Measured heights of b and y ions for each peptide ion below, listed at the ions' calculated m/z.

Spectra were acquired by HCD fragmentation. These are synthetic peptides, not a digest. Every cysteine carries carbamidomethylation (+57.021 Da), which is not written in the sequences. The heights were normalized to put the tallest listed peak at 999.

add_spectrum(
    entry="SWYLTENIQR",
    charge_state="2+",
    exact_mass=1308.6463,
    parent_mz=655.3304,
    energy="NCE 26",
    peaks=[(1036.542,914,"y8"),(1007.483,15,"b8"),(873.479,660,"y7"),(760.395,800,"y6"),(659.347,251,"y5"),(651.314,27,"b5"),(611.814,16,"y9^2+"),(550.266,54,"b4"),(530.305,136,"y4"),(518.775,64,"y8^2+"),(437.182,429,"b3"),(416.262,37,"y3"),(380.701,9,"y6^2+"),(303.178,83,"y2"),(274.119,999,"b2"),(175.119,74,"y1")]
)

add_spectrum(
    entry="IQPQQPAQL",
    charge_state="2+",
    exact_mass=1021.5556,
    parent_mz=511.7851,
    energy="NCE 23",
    peaks=[(891.468,203,"b8"),(781.420,478,"y7"),(763.410,401,"b7"),(595.320,969,"b5"),(556.309,118,"y5"),(467.261,301,"b4"),(428.250,999,"y4"),(260.160,330,"y2"),(242.150,800,"b2"),(132.102,283,"y1")]
)

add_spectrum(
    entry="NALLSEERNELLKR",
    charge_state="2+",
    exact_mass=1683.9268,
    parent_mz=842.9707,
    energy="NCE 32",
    peaks=[(1510.822,535,"b13"),(1382.727,100,"b12"),(1273.686,27,"y10"),(1269.643,44,"b11"),(1156.559,161,"b10"),(1057.611,15,"y8"),(1027.517,20,"b9"),(928.569,45,"y7"),(913.474,49,"b8"),(785.949,44,"y13^2+"),(772.468,82,"y6"),(757.373,13,"b7"),(750.431,54,"y12^2+"),(693.889,34,"y11^2+"),(658.425,24,"y5"),(637.347,55,"y10^2+"),(628.330,12,"b6"),(593.831,26,"y9^2+"),(578.783,23,"b10^2+"),(529.382,178,"y4"),(529.309,224,"y8^2+"),(499.287,16,"b5"),(464.788,199,"y7^2+"),(416.298,40,"y3"),(412.255,60,"b4"),(303.214,64,"y2"),(299.171,344,"b3"),(186.087,208,"b2"),(175.119,999,"y1")]
)

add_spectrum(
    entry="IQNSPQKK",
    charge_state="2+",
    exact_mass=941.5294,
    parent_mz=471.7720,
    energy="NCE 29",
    peaks=[(829.453,135,"y7"),(701.394,999,"y6"),(587.351,464,"y5"),(415.230,34,"y7^2+"),(356.193,35,"b3"),(242.150,337,"b2"),(147.113,209,"y1")]
)

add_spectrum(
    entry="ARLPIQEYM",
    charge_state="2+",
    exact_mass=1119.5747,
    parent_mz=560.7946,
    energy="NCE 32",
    peaks=[(971.531,206,"b8"),(808.468,999,"b7"),(679.425,393,"b6"),(551.366,374,"b5"),(404.737,144,"b7^2+"),(341.230,95,"b3"),(340.216,86,"b6^2+"),(313.122,249,"y2"),(228.146,53,"b2"),(150.058,285,"y1")]
)

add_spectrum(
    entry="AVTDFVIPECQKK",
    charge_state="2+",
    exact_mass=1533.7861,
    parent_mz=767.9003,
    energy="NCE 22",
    peaks=[(1148.613,33,"y9"),(1001.545,198,"y8"),(902.476,429,"y7"),(789.392,999,"y6"),(746.408,362,"b7"),(682.848,358,"y11^2+"),(633.324,344,"b6"),(632.324,64,"y10^2+"),(574.810,98,"y9^2+"),(563.297,21,"y4"),(534.256,214,"b5"),(387.187,32,"b4"),(171.113,27,"b2")]
)

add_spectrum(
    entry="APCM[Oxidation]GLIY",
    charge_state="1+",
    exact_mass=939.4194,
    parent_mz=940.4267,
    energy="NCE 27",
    peaks=[(869.390,142,"y7"),(772.337,61,"y6"),(759.353,883,"b7"),(646.269,999,"b6"),(612.306,44,"y5"),(533.185,186,"b5"),(476.163,245,"b4"),(465.271,3,"y4"),(408.249,3,"y3"),(329.128,167,"b3"),(295.165,12,"y2"),(169.097,51,"b2")]
)

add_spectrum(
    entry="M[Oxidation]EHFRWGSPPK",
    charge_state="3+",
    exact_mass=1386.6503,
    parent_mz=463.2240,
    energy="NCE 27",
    peaks=[(1047.447,58,"b8"),(974.521,15,"y8"),(827.452,10,"y7"),(717.314,11,"b5"),(671.351,43,"y6"),(620.815,165,"y10^2+"),(572.753,138,"b9^2+"),(556.293,534,"y9^2+"),(524.227,999,"b8^2+"),(487.764,298,"y8^2+"),(485.272,28,"y5"),(480.711,53,"b7^2+"),(452.200,33,"b6^2+"),(428.250,14,"y4"),(414.230,98,"y7^2+"),(414.144,52,"b3"),(359.160,41,"b5^2+"),(341.218,140,"y3"),(277.085,51,"b2"),(244.166,112,"y2"),(147.113,138,"y1")]
)

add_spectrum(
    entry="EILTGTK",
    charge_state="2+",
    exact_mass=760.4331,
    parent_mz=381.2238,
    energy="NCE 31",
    peaks=[(519.314,685,"y5"),(406.230,865,"y4"),(305.182,999,"y3"),(260.160,49,"y5^2+"),(248.160,277,"y2"),(243.134,86,"b2"),(147.113,586,"y1")]
)

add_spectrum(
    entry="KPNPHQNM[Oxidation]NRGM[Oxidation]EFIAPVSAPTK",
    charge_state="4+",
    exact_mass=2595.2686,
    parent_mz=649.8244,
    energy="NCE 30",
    peaks=[(949.443,271,"b16^2+"),(913.925,255,"b15^2+"),(883.525,88,"y9"),(857.383,582,"b14^2+"),(823.398,139,"y22^3+"),(783.849,208,"b13^2+"),(770.441,370,"y8"),(699.404,999,"y7"),(633.298,123,"b16^3+"),(632.310,61,"y17^3+"),(609.619,108,"b15^3+"),(602.351,98,"y6"),(571.924,475,"b14^3+"),(522.902,221,"b13^3+"),(503.282,274,"y5"),(416.250,58,"y4"),(385.724,61,"y8^2+"),(350.205,745,"y7^2+"),(345.213,257,"y3"),(147.113,78,"y1")]
)

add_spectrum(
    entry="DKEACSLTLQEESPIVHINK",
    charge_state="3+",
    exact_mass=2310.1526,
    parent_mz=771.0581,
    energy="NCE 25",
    peaks=[(1491.663,55,"b13"),(1404.631,72,"b12"),(1293.680,141,"y11"),(1165.621,418,"y10"),(1146.546,174,"b10"),(1083.031,55,"b19^2+"),(1036.579,398,"y9"),(1034.523,270,"y18^2+"),(1026.009,188,"b18^2+"),(1018.487,318,"b9"),(970.001,303,"y17^2+"),(969.467,110,"b17^2+"),(934.483,135,"y16^2+"),(907.536,549,"y8"),(905.403,393,"b8"),(854.467,83,"y15^2+"),(820.504,999,"y7"),(810.951,42,"y14^2+"),(804.356,275,"b7"),(794.862,59,"b14^2+"),(754.409,149,"y13^2+"),(746.335,136,"b13^2+"),(723.451,85,"y6"),(703.886,126,"y12^2+"),(702.819,109,"b12^2+"),(691.272,75,"b6"),(647.344,208,"y11^2+"),(638.298,272,"b11^2+"),(610.367,248,"y5"),(604.240,165,"b5"),(583.314,109,"y10^2+"),(573.777,89,"b10^2+"),(518.793,62,"y9^2+"),(511.299,521,"y4"),(509.747,45,"b9^2+"),(454.272,298,"y8^2+"),(453.205,140,"b8^2+"),(444.209,272,"b4"),(410.756,474,"y7^2+"),(402.681,18,"b7^2+"),(374.240,181,"y3"),(373.172,145,"b3"),(261.156,303,"y2"),(256.153,29,"y4^2+"),(244.129,233,"b2"),(147.113,98,"y1")]
)